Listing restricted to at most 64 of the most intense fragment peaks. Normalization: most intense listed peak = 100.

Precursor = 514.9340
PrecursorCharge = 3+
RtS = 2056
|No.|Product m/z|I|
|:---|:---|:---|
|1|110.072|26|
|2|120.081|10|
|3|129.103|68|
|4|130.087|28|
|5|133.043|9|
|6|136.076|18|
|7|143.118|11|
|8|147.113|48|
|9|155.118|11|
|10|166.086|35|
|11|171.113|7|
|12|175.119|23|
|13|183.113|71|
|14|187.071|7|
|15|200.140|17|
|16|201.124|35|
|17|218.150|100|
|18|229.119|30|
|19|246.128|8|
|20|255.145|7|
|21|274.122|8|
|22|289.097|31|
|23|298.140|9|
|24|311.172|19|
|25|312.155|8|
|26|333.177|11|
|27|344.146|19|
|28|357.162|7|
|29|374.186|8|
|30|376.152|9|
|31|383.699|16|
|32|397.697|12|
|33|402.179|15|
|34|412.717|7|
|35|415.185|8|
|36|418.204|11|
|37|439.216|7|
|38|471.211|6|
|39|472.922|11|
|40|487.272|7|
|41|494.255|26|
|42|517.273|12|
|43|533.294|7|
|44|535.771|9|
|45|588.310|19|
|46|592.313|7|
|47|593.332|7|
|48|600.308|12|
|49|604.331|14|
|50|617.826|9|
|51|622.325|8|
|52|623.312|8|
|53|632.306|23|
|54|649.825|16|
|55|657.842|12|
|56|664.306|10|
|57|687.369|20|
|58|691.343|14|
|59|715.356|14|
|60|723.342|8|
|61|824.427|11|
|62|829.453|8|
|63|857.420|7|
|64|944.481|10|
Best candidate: LDAGNKDLQAVQDR [very strong, 99%]
PTMs: none; Cleavages seen: 9 of 13; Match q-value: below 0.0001; Source protein: Uncharacterized protein (Esi_0189_0025, D7FPF1); Protein positions: 155-168; Residues the ladder does not order: G4-K6, L8-Q9, Q12-D13
Matched peaks:
  175.12 y1
  201.12 a2
  229.12 b2
  418.20 y3
  517.27 y4
  588.31 y5
  622.33 y11^2+
  657.84 y12^2+
  715.36 y13^2+
  829.45 y7
  944.48 y8

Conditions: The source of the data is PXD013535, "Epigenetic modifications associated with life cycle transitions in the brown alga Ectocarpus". Sample organism: Ectocarpus siliculosus. Sample details: strain: Ec32; material: histones from isolated nuclei; extract: acid-extracted histones, SDS-PAGE gel band, protease digest. Proteolytic enzyme: trypsin. The peptide ions were fragmented by HCD; the mass spectrometer was Q Exactive HF-X.